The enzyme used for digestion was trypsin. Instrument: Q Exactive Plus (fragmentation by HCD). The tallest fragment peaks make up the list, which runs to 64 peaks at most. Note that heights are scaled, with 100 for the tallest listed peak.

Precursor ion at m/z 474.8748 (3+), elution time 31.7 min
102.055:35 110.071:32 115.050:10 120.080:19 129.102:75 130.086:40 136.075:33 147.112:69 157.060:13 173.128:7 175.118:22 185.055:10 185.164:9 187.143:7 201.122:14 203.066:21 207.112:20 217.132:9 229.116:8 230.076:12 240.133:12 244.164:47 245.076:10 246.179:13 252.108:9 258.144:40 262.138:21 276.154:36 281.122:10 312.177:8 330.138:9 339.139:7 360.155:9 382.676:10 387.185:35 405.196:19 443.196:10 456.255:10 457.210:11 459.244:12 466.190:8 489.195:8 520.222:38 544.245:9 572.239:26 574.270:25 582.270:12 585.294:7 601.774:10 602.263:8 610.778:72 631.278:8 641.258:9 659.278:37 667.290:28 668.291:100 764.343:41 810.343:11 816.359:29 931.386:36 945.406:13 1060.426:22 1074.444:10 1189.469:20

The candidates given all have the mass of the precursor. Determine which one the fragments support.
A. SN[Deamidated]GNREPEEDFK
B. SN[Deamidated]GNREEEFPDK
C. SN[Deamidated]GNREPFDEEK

C, sequence SN[Deamidated]GNREPFDEEK. Matched b and y ions by option: 11 for A, 10 for B and 13 for C.

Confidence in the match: 0.99
Matched peaks:
y11++ 668.29
y1-H2O 129.10
y10++ 610.78
y1 147.11
y6 764.34
y2-H2O 258.14
y1-NH3 130.09
y4 520.22
b6 659.28
y2 276.15
y3-H2O 387.19
imm E 102.06
y5 667.29
b2 203.07
imm F 120.08
y3 405.20
y9++ 582.27
int. GNRE 457.21
b8-H2O++ 443.20
int. DE 245.08
b2-H2O 185.06
y6++ 382.68
y10-H2O++ 601.77
int. PFD 360.16
b6-H2O 641.26
b6++ 330.14
int. EPFD 489.20
a6 631.28
y10-NH3++ 602.26